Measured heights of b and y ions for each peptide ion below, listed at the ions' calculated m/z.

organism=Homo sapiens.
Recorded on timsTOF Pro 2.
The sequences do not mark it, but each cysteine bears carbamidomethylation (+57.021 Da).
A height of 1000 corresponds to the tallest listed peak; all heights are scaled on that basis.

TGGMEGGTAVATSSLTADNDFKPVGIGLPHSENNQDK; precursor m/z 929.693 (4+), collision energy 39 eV
216.098 / 382 = b3; 347.138 / 1000 = b4; 476.181 / 498 = b5;
533.202 / 296 = b6; 534.739 / 389 = y9(2+); 590.224 / 224 = b7;
619.792 / 493 = y11(2+); 691.272 / 364 = b8; 747.327 / 234 = y6;
762.309 / 292 = b9; 802.905 / 322 = y15(2+); 834.359 / 259 = y7;
861.377 / 171 = b10; 866.952 / 250 = y16(2+); 932.414 / 157 = b11;
971.418 / 185 = y8; 1033.462 / 181 = b12; 1055.022 / 269 = y19(2+);
1068.470 / 162 = y9; 1112.535 / 331 = y20(2+); 1120.494 / 74 = b13;
1181.555 / 67 = y10; 1198.578 / 206 = y22(2+); 1392.675 / 424 = y26(2+);
1428.194 / 326 = y27(2+)

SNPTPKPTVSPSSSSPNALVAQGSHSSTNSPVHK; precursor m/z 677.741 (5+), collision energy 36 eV
284.172 / 473 = y2; 435.227 / 630 = y8(2+); 480.293 / 500 = y4;
505.269 / 600 = b10(2+); 547.273 / 523 = y10(2+); 567.325 / 240 = y5;
590.789 / 773 = y11(2+); 619.300 / 540 = y12(2+); 681.368 / 253 = y6;
683.329 / 57 = y13(2+); 718.847 / 457 = y14(2+); 768.382 / 1000 = y15(2+);
782.416 / 160 = y7; 823.431 / 310 = b8; 824.924 / 403 = y16(2+);
860.442 / 407 = y17(2+); 869.448 / 443 = y8; 917.464 / 290 = y18(2+);
922.499 / 650 = b9; 956.480 / 367 = y9; 965.990 / 557 = y19(2+);
1009.506 / 330 = y20(2+); 1009.531 / 493 = b10; 1010.521 / 297 = b21(2+);
1096.538 / 373 = y22(2+); 1237.592 / 143 = y12

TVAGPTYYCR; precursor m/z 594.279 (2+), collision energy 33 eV
272.160 / 735 = b3; 335.150 / 959 = y2; 498.213 / 806 = y3;
527.282 / 535 = b6; 661.276 / 629 = y4; 762.324 / 729 = y5;
859.377 / 1000 = y6; 916.398 / 594 = y7; 987.435 / 741 = y8;
1013.440 / 606 = b9

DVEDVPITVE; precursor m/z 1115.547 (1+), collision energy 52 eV
459.172 / 344 = b4; 558.241 / 515 = b5; 558.313 / 1000 = y5;
655.293 / 344 = b6; 768.377 / 301 = b7; 968.494 / 195 = b9

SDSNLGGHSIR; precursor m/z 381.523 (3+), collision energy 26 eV
203.066 / 376 = b2; 288.203 / 488 = y2; 370.214 / 652 = y7(2+);
375.235 / 591 = y3; 512.294 / 444 = y4; 569.315 / 1000 = y5;
626.337 / 634 = y6; 739.421 / 269 = y7

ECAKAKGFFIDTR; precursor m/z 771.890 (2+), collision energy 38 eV
276.167 / 645 = y2; 391.194 / 525 = y3; 504.278 / 839 = y4;
560.250 / 507 = b5; 651.346 / 1000 = y5; 798.414 / 567 = y6;
983.531 / 336 = y8; 1039.503 / 309 = b9; 1152.587 / 465 = b10;
1267.614 / 428 = b11

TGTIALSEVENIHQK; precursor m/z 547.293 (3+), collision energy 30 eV
260.124 / 541 = b3; 275.171 / 366 = y2; 412.230 / 1000 = y3;
434.238 / 728 = y7(2+); 498.759 / 720 = y8(2+); 525.314 / 618 = y4;
542.275 / 659 = y9(2+); 557.329 / 447 = b6; 598.817 / 748 = y10(2+);
634.336 / 695 = y11(2+); 639.357 / 740 = y5; 690.878 / 598 = y12(2+);
768.400 / 898 = y6; 867.468 / 825 = y7; 872.472 / 252 = b9;
996.511 / 553 = y8; 1083.543 / 776 = y9; 1196.627 / 142 = y10

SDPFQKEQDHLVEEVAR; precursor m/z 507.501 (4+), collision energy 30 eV
246.156 / 178 = y2; 345.224 / 315 = y3; 474.267 / 300 = y4;
534.278 / 428 = y9(2+); 603.310 / 1000 = y5; 662.828 / 200 = y11(2+);
702.378 / 241 = y6; 726.876 / 333 = y12(2+); 777.365 / 259 = b13(2+);
815.462 / 233 = y7; 864.439 / 285 = y14(2+); 952.521 / 250 = y8;
1075.469 / 180 = b9